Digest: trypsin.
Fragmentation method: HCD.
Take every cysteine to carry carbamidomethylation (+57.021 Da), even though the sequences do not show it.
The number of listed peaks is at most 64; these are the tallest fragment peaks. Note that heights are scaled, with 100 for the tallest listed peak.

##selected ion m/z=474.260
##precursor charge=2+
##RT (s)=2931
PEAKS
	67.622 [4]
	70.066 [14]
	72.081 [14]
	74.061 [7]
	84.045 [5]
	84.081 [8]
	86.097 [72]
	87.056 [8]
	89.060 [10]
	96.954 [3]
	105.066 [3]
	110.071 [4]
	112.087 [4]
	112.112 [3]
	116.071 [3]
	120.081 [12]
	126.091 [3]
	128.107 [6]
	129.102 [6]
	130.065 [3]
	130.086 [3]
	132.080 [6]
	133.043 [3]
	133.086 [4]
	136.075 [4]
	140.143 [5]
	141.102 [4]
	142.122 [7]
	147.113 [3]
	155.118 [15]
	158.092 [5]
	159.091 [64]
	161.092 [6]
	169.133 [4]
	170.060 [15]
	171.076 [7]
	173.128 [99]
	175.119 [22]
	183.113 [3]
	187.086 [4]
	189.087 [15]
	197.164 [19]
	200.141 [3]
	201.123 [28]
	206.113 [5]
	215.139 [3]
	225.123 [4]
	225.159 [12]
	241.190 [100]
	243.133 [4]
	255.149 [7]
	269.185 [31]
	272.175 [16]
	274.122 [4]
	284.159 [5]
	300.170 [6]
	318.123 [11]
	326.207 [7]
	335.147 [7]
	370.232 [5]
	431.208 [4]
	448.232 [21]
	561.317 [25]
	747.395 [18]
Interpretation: LSWILCR
Estimated probability: 80%
Fragment annotation:
175.12 y_1
335.15 y_2
448.23 y_3
561.32 y_4
747.40 y_5
201.12 b_2
158.09 y_1-NH3
318.12 y_2-NH3
431.21 y_3-NH3
183.11 b_2-H2O
173.13 a_2
272.18 int(WI-CO)
274.12 int(LC)
300.17 int(WI)
86.10 Imm-L/I
112.09 Imm-R-NH3
133.04 Imm-C(cam)
159.09 Imm-W